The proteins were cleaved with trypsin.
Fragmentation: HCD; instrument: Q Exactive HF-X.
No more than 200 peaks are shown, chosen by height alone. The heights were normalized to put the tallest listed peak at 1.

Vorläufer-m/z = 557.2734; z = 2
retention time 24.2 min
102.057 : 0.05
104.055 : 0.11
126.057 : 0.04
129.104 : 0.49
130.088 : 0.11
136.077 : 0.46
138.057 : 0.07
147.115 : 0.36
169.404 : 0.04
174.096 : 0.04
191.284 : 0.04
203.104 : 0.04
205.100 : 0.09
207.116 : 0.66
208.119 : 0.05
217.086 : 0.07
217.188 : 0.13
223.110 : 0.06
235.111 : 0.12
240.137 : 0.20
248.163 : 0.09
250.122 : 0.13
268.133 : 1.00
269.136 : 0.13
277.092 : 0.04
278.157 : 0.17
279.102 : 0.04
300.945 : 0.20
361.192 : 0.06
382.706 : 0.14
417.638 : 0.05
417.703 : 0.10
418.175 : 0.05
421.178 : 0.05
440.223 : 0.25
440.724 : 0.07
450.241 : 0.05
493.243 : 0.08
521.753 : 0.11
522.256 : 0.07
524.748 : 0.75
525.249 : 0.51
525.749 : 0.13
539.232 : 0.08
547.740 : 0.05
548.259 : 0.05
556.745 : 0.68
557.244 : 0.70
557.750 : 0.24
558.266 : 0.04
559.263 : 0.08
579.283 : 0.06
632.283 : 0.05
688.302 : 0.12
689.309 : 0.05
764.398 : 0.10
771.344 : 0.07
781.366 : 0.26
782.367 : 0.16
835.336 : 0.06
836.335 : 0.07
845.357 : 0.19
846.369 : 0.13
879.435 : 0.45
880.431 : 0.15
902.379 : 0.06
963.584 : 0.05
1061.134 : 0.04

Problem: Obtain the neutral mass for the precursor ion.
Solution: First m/z − 1.00728, then × 2: 1112.532 Da.

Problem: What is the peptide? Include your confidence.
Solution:
- AYN[Deamidated]GKEAMTK - 0.99

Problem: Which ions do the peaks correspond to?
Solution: 147.115 is y(1) +K, 248.163 is y(2) +T, 450.241 is y(4) +AM, 579.283 is y(5) +E, 764.398 is y(7) +GK, 382.706 is y(7) 2+, 879.435 is y(8) +N[Deamidated], 440.223 is y(8) 2+, 521.753 is y(9) 2+ +Y, 235.111 is b(2) +AY, 268.133 is b(5) 2+ +N[Deamidated]GK, 129.104 is y(1)-H2O, 130.088 is y(1)-NH3, 361.192 is y(3)-H2O, 207.116 is a(2), 548.259 is precursor-H2O 2+, 279.102 is int. YN[Deamidated], 102.057 is imm(E), 104.055 is imm(M), 136.077 is imm(Y), 208.119 is a(2) isotope, 440.724 is y(8) 2+ isotope, 522.256 is y(9) 2+ isotope, 880.431 is y(8) isotope

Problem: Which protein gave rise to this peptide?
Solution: DNA-binding response regulator (CKN69_02340, A0A2R8A4P0, Carnobacterium divergens), residues 30 to 39 (not unique: other genes encoding it, 1).

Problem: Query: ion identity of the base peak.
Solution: m/z 268.133 is due to b(5) 2+, that is, the first 5 residues (AYNGK), charge 2+.

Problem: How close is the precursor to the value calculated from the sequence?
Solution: The m/z should be 557.2659 in theory, so the error is +13.5 ppm.